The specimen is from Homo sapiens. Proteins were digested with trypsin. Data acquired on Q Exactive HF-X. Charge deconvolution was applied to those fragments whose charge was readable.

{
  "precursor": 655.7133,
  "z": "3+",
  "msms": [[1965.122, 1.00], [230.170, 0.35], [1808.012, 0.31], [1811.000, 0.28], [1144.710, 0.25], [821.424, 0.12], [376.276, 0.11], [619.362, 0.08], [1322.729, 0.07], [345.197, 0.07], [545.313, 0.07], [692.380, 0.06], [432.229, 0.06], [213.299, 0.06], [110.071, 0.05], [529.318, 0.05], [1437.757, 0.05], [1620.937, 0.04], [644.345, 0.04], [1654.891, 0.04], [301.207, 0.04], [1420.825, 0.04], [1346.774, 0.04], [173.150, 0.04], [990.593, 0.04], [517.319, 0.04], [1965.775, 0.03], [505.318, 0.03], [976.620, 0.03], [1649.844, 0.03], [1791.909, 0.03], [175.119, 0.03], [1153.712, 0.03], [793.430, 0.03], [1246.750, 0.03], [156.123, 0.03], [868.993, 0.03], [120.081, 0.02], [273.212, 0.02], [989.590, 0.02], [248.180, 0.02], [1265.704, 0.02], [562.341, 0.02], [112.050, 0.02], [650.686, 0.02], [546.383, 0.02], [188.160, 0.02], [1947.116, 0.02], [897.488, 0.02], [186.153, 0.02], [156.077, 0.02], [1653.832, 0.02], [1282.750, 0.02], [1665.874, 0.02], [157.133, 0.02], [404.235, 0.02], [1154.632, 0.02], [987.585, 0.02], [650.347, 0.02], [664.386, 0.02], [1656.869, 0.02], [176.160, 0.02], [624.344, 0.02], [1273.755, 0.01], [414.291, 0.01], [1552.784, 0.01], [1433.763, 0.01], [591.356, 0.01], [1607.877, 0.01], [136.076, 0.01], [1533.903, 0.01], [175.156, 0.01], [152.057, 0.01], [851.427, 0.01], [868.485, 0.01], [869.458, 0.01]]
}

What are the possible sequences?
(tmt)-DSIFEPAK(tmt)GGEK(tmt)
Assignment confidence: 0.99
Could also be: nothing close

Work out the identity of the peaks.
immonium F	120.081
intact tag	230.170
b1	345.197
y1	376.276
a2	404.235
b2	432.229
y2	505.318
a3	517.319
b3	545.313
y3	562.341
y4	619.362
a4	664.386
b4	692.380
a5	793.430
b5	821.424
y5	976.620
y7	1144.710
y8	1273.755
b8	1346.774
y9	1420.825
y10	1533.903
y11	1620.937
prec	1965.122

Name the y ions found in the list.
y1, y2, y3, y4, y5, y7, y8, y9, y10 and y11.

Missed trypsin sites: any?
Yes, 1; the enzyme did not cut after K8.